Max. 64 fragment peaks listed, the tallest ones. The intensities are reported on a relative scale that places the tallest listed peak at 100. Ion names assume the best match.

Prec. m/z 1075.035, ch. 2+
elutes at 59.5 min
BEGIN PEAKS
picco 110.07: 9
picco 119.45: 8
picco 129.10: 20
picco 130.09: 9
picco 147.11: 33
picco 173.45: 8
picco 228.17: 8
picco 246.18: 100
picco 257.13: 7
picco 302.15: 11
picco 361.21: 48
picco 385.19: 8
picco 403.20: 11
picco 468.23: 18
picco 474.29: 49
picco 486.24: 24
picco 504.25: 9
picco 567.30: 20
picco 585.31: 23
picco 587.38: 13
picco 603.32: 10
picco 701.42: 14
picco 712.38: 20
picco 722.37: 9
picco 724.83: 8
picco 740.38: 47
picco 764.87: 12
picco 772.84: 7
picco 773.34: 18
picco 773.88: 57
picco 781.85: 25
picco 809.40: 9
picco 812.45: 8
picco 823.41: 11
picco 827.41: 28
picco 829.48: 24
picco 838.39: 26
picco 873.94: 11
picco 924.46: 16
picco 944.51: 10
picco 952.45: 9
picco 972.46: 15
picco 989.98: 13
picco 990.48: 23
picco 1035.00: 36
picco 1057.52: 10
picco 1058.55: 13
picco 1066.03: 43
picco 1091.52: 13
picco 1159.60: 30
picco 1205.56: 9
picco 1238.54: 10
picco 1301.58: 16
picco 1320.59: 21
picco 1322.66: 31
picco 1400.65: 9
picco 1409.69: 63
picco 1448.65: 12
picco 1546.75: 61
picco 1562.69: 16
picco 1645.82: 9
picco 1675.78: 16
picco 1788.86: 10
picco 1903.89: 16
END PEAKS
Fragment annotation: 110.07 -> immonium H | 129.10 -> y1-H2O | 130.09 -> y1-NH3 | 147.11 -> y1 | 228.17 -> y2-H2O | 246.18 -> y2 | 302.15 -> b3 | 361.21 -> y3 | 385.19 -> b4-H2O | 403.20 -> b4 | 474.29 -> y4 | 486.24 -> b5-H2O | 504.25 -> b5 | 585.31 -> b6-H2O | 587.38 -> y5 | 603.32 -> b6 | 701.42 -> y6 | 712.38 -> a7 | 722.37 -> b7-H2O | 724.83 -> b13 2+ | 740.38 -> b7 | 764.87 -> y13-H2O 2+ | 772.84 -> b14-H2O 2+ | 773.34 -> b14-NH3 2+ | 773.88 -> y13 2+ | 781.85 -> b14 2+ | 809.40 -> b8-H2O | 812.45 -> y7-NH3 | 823.41 -> y14 2+ | 827.41 -> b8 | 829.48 -> y7 | 838.39 -> b15 2+ | 873.94 -> y15 2+ | 924.46 -> y16 2+ | 944.51 -> y8 | 952.45 -> b17 2+ | 972.46 -> b9-H2O | 989.98 -> y17 2+ | 990.48 -> b9 | 1058.55 -> y9 | 1066.03 -> precursor-H2O 2+ | 1091.52 -> b10 | 1159.60 -> y10 | 1205.56 -> b11 | 1320.59 -> b12 | 1322.66 -> y11 | 1409.69 -> y12 | 1448.65 -> b13 | 1546.75 -> y13 | 1562.69 -> b14 | 1645.82 -> y14 | 1675.78 -> b15 | 1788.86 -> b16 | 1903.89 -> b17
Likeliest peptide: GLMTTVHSYTNDQNILDVK
Confidence in the match: 99%
Next best: none in contention
Mods: none; Calculated mass: 2148.0521 Da; Intensity explained: 89%; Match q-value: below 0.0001; Protein match: Glyceraldehyde-3-phosphate dehydrogenase (gapA, A0AA86AL51); Location: 172-190; Organism: Sulfurospirillum multivorans; Observed mass: 2148.055 Da; Residues the ladder does not order: G1-L2

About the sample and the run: Species listed for the study: Sulfurospirillum multivorans and Sulfurospirillum cavolei NBRC 109482. Recorded for this sample: material: cells; extract: crude extract, short SDS gel cleanup. The proteins were cleaved with trypsin. MS/MS on Orbitrap Fusion, fragmentation by HCD.